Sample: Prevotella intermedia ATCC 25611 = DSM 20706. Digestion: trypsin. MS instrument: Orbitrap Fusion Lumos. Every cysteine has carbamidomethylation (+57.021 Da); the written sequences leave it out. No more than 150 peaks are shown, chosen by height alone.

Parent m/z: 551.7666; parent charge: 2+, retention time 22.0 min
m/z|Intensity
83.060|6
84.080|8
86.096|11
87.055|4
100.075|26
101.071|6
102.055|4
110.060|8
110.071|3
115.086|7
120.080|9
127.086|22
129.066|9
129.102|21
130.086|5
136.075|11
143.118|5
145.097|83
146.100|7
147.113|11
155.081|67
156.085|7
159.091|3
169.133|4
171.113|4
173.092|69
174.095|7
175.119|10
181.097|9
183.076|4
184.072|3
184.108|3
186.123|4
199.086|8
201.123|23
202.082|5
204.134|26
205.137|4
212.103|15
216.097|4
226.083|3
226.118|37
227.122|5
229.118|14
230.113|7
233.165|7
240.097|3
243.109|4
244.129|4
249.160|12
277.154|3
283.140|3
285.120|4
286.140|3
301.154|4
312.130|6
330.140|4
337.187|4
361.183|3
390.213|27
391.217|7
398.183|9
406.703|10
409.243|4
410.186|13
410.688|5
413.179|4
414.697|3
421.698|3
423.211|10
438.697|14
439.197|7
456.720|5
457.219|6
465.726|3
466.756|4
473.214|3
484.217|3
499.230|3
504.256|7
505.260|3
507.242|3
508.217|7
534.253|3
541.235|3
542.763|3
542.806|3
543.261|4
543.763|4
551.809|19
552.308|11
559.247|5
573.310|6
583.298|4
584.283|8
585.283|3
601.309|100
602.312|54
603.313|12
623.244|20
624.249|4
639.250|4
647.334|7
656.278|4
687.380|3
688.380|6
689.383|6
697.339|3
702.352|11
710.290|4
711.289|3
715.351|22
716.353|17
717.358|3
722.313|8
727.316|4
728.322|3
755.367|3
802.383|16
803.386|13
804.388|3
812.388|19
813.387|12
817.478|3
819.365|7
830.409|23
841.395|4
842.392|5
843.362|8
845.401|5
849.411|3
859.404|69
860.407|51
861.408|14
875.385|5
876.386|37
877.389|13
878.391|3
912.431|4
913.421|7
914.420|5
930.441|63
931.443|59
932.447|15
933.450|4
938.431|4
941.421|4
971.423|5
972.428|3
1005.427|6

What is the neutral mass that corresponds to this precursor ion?
It is 1101.519 Da, since (m/z − 1.00728) × 2 gives that value.

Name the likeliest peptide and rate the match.
ATAGSNPNWGK
Posterior probability: 0.99

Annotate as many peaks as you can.
84.080 imm K-17 | 87.055 imm N | 101.071 internal AG-28 | 129.066 internal AG | 129.102 y_1-18 | 130.086 y_1-17 | 145.097 a_2 | 146.100 a_2+i | 147.113 y_1 | 155.081 b_2-18 | 156.085 b_2-18+i | 159.091 imm W | 173.092 b_2 | 174.095 b_2+i | 184.072 internal SN-18 | 184.108 internal NP-28 | 186.123 y_2-18 | 202.082 internal SN | 204.134 y_2 | 205.137 y_2+i | 212.103 internal NP | 216.097 internal AGS | 226.118 b_3-18 | 227.122 b_3-18+i | 230.113 internal TAG | 244.129 b_3 | 283.140 b_4-18 | 330.140 internal AGSN | 390.213 y_3 | 391.217 y_3+i | 398.183 internal PNW | 413.179 internal SNPN | 456.720 y_9-18^2 | 457.219 y_9-18^2+i | 465.726 y_9^2 | 484.217 b_6-18 | 504.256 y_4 | 505.260 y_4+i | 507.242 y_10-18^2 | 542.763 precursor-18^2 | 584.283 y_5-17 | 585.283 y_5-17+i | 601.309 y_5 | 602.312 y_5+i | 603.313 y_5+2i | 715.351 y_6 | 716.353 y_6+i | 717.358 y_6+2i | 802.383 y_7 | 803.386 y_7+i | 804.388 y_7+2i | 841.395 y_8-18 | 859.404 y_8 | 860.407 y_8+i | 861.408 y_8+2i | 912.431 y_9-18 | 913.421 y_9-17 | 914.420 y_9-17+i | 930.441 y_9 | 931.443 y_9+i | 932.447 y_9+2i | 933.450 y_9+3i
Looks chimeric with: VEGPVDM[+15.9949]GER, 2+, precursor 552.75. Ions: 175.119 y_1 | 229.118 b_2 | 286.140 b_3 | 361.183 y_3 | 508.217 y_4 | 623.244 y_5 | 722.313 y_6 | 819.365 y_7 | 876.386 y_8 | 1005.427 y_9